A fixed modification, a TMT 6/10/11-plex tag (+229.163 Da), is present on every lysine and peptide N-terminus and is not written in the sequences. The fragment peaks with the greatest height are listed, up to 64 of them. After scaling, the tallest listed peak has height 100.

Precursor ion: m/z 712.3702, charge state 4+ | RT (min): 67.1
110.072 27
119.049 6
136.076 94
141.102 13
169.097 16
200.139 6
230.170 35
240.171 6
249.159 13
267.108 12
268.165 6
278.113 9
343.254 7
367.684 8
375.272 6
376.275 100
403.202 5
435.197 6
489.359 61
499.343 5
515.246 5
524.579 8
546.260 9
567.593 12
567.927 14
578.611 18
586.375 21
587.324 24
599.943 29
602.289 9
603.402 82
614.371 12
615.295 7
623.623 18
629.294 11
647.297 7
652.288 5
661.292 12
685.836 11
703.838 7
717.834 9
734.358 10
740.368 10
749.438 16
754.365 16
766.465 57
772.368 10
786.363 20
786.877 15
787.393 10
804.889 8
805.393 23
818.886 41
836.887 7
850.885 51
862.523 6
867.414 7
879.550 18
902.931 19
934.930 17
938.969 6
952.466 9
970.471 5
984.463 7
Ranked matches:
1. IEDM(ox)AMM(ox)THLHEPAVLYNLK, probability 0.50
2. IEDM(ox)AM(ox)MTHLHEPAVLYNLK, probability 0.50
Fragment assignments for the leading candidate:
- 376.275: y1
- 489.359: y2
- 603.402: y3
- 766.465: y4
- 879.550: y5
- 343.254: b1
- 587.324: b3
- 734.358: b4
- 805.393: b5
- 661.292: b9(2+)
- 717.834: b10(2+)
- 786.363: b11(2+)
- 524.579: b11(3+)
- 850.885: b12(2+)
- 567.593: b12(3+)
- 599.943: b13(3+)
- 934.930: b14(2+)
- 623.623: b14(3+)
- 984.463: b15(2+)
- 586.375: y3-NH3
- 749.438: y4-NH3
- 862.523: y5-NH3
- 787.393: b5-H2O
- 652.288: b9-H2O(2+)
- 141.102: PA-CO internal
- 169.097: PA internal
- 267.108: HE internal
- 268.165: PAV internal
- 278.113: YN internal
- 435.197: HEPA internal
- 110.072: H immonium
- 136.076: Y immonium
- 230.170: whole tag
- 567.927: b12(3+) 13C

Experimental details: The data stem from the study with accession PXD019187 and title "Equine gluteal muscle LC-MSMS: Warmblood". Sample species: Equus caballus. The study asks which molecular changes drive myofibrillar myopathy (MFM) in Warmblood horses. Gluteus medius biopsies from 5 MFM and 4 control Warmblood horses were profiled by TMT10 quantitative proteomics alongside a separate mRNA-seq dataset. Cleaved with trypsin. Instrument = Q Exactive HF.